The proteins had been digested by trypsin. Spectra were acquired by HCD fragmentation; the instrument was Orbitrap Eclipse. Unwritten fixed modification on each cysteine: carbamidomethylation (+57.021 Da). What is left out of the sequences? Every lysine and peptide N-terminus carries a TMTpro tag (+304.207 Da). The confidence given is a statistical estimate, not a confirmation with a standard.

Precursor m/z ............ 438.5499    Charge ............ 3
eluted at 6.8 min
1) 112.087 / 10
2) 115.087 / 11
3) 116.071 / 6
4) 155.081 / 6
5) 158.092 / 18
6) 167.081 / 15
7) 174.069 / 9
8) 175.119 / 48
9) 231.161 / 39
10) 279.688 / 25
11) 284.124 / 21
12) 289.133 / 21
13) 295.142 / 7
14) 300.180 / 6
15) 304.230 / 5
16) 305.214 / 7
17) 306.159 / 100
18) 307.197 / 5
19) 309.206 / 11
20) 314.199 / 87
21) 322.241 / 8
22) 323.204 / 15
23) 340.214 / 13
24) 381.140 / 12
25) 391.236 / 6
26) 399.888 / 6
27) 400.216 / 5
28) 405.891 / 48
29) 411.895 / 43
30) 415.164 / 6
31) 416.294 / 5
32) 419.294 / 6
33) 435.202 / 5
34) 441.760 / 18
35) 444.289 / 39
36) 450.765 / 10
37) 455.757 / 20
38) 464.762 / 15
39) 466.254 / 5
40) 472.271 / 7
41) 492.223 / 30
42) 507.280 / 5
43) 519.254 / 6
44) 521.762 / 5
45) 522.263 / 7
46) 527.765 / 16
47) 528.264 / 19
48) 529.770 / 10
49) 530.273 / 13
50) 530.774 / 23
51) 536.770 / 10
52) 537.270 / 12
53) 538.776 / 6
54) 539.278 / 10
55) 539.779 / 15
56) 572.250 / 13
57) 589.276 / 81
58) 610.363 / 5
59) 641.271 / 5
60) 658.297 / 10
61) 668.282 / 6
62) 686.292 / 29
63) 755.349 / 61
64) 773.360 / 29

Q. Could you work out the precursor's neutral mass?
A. 1312.628 Da, calculated as (m/z − 1.00728) × 3.

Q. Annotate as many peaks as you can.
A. 175.119 (y1 +R) | 306.159 (y2 +M) | 435.202 (y3 +E) | 492.223 (y4 +G) | 589.276 (y5 +P) | 295.142 (y5^2) | 231.161 (b1^2 +R) | 279.688 (b2^2 +P) | 158.092 (y1-17) | 289.133 (y2-17) | 572.250 (y5-17) | 658.297 (y6-98) | 755.349 (y7-98) | 314.199 (b3-98^2) | 391.236 (b5-98^2) | 455.757 (b6-98^2) | 405.891 (prec-98^3) | 155.081 (int(PG)) | 284.124 (int(PGE)) | 415.164 (int(PGEM)) | 112.087 (imm. R-17) | 305.214 (intact tag)

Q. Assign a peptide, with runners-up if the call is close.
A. RPS(ph)PGEMR, 99%

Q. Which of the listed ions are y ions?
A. y1, y2, y3, y4 and y5.

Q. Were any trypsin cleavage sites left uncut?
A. None were missed.

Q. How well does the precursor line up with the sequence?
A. With a calculated m/z of 438.5501, the error comes to -0.4 ppm.

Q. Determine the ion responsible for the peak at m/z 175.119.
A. Peak at m/z 175.119, assigned y1: the last residue (R), charge 1+.